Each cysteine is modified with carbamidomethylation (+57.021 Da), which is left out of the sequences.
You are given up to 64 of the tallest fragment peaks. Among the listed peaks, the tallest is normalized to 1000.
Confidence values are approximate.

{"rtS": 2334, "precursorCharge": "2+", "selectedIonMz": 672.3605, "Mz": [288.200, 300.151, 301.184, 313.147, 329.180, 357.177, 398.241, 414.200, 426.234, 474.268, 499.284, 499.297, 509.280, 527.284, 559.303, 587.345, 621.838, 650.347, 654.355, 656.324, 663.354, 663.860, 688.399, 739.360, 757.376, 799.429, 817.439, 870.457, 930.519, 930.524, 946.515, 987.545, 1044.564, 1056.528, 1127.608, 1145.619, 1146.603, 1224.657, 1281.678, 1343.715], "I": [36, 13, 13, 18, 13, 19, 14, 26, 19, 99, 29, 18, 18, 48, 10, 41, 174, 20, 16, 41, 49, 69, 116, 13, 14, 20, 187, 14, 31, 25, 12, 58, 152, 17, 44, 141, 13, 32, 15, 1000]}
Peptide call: TPTGGIETLGELR
Chance of being right: 99%
Could also be: none in contention
Chemical formula: C57H98N16O21; Monoisotopic mass: 1342.7092 Da; Error: -2.1 ppm; Matched intensity: 93%; Measured neutral mass: 1342.706 Da; Residues whose order the peaks leave open: G10-E11, L12-R13
Labelled peaks:
288.200: y2+
300.151: b3+
329.180: a4+
357.177: b4+
414.200: b5+
426.234: int PTGGI
474.268: y4+
499.284: a6+
509.280: b6-H2O+
527.284: b6+
587.345: y5+
621.838: y12++
656.324: b7+
663.354: parent-H2O++
663.860: parent-H2O++ iso1
688.399: y6+
739.360: b8-H2O+
757.376: b8+
799.429: y7-H2O+
817.439: y7+
870.457: b9+
930.524: y8+
987.545: y9+
1044.564: y10+
1056.528: b11+
1127.608: y11-H2O+
1145.619: y11+
1224.657: y12-H2O+
1343.715: parent+

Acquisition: The sample was obtained from Caulobacter vibrioides NA1000. Conditions of this sample: strain: NA1000; material: whole cells. Proteolysis was carried out with trypsin. Recorded on timsTOF Pro.